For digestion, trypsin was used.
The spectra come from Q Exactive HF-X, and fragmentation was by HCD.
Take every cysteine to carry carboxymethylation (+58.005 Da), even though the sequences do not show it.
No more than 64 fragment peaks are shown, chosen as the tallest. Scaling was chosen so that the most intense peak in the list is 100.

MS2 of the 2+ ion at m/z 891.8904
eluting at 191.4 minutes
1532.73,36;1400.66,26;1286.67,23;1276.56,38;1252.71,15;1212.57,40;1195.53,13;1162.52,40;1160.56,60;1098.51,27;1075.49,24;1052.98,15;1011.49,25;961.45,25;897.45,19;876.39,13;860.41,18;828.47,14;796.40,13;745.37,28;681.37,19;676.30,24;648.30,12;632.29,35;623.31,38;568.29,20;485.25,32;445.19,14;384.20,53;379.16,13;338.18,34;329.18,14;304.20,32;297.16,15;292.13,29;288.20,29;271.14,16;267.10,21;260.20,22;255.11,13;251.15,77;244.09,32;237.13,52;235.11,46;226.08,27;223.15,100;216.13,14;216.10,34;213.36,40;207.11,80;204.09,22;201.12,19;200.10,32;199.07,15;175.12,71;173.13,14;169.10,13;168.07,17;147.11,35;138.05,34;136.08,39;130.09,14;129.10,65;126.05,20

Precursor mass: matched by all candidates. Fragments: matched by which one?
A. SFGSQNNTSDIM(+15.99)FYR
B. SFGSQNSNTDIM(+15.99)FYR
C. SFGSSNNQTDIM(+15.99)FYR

B, i.e. SFGSQNSNTDIM(+15.99)FYR. Count the b and y ions that match: 11 for A, 13 for B and 10 for C.

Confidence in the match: secure
Ions assigned: Imm-Y 136.08; y1 175.12; a2 207.11; b2 235.11; b3 292.13; y2 338.18; b4 379.16; y3 485.25; y4-CH4SO 568.29; y4 632.29; y5-CH4SO 681.37; y5 745.37; y6-CH4SO 796.40; y6 860.41; y7-CH4SO 897.45; y7 961.45; y8-CH4SO 1011.49; y8 1075.49; y9 1162.52; y10-CH4SO 1212.57; y10 1276.56